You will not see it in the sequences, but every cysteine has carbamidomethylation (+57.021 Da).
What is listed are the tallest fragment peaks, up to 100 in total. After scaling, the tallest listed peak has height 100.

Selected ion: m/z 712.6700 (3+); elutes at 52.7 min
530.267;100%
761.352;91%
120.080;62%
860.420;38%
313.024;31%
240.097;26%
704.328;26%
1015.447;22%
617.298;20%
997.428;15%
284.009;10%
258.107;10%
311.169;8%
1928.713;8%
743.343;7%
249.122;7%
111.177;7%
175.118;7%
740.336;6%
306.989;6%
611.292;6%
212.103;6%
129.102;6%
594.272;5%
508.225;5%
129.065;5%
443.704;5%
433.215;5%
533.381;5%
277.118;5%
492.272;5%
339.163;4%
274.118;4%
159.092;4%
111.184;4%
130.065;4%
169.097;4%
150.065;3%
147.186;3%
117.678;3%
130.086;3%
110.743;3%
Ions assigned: 120.080 = immonium F; 159.092 = immonium W; 175.118 = y1; 212.103 = int. PGG; 240.097 = b2-17; 249.122 = int. EF-28; 258.107 = int. EQ; 274.118 = int. SW; 277.118 = int. EF; 339.163 = b3-17; 433.215 = y5; 530.267 = y6; 611.292 = b5-18; 617.298 = y7; 704.328 = y8; 740.336 = b6-18; 743.343 = y9-18; 761.352 = y9; 860.420 = y10; 997.428 = b8-18; 1015.447 = b8
Potential peptides: {"QQVSWEQEFLVGSSPGGSGR selected as M+1": 0.90}
Modified residues: none | Formula: C92H139N27O32 | Theoretical neutral mass: 2134.0079 Da | Cleavages seen: 8 of 19 | Observed mass: 2134.988 Da (M+1 peak) | Order taken from the database: Q1-E8, F9-L10, G16-G19

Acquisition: Organism(s): Homo sapiens. The protein sample was treated with trypsin for digestion. Fragment ions were generated by HCD.